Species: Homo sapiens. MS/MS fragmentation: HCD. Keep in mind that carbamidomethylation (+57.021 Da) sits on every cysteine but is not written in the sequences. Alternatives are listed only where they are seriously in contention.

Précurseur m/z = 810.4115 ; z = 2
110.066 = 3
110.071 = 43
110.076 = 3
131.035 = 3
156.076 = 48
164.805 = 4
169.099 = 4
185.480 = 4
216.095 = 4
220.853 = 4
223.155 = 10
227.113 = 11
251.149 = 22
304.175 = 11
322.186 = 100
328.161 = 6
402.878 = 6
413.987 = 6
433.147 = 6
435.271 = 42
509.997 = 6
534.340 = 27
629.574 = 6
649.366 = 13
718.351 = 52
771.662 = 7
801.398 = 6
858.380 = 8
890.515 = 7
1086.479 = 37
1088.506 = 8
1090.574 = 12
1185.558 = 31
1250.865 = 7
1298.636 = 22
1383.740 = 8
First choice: ALHLVDIQEAMATAH
Reliability: 99%
Next best: nothing close
Theoretical neutral mass: 1618.8137 Da
Explained intensity: 85%
Backbone bonds with an ion: 11 of 14
Protein: Tripartite motif-containing protein 44 (TRIM44, Q96DX7)
Position in protein: 277-291
Observed mass: 1618.808 Da
Residues whose order the peaks leave open: A1-L2, E9-A10, M11-A12
Fragment ions:
* 322.186 = b(3)
* 718.351 = y(13)++
* 156.076 = y(1)
* 110.071 = immonium H
* 435.271 = b(4)
* 1086.479 = y(10)
* 1185.558 = y(11)
* 534.340 = b(5)
* 251.149 = LH internal
* 1298.636 = y(12)
* 649.366 = b(6)
* 1090.574 = b(10)
* 304.175 = b(3)-H2O
* 227.113 = y(2)
* 223.155 = LH-CO internal
* 858.380 = y(8)
* 890.515 = b(8)
* 328.161 = y(3)
* 801.398 = precursor-H2O++